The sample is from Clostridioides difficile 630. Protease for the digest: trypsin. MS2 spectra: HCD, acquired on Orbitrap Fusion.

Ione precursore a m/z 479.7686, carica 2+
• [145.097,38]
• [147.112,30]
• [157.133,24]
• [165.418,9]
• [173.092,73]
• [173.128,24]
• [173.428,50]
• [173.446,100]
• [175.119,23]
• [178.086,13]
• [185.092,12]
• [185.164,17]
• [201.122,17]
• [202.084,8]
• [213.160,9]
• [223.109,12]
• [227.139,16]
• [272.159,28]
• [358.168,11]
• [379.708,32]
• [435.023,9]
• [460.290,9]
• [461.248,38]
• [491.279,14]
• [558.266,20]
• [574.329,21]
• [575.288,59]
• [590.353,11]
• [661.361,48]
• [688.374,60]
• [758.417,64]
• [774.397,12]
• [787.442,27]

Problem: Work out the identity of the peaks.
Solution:
758.417 y7
661.361 y6
379.708 y7^2
173.128 a2
175.119 y1
574.329 y5
201.122 b2
460.290 y4

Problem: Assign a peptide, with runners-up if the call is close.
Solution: VTPSNIATR
Est. probability: 99%
Likely interfering peptide: TAVINAASGR/2 at m/z 480.27, with b2 173.092, b3 272.159, y5 461.248, y6 575.288, y7 688.374, y8 787.442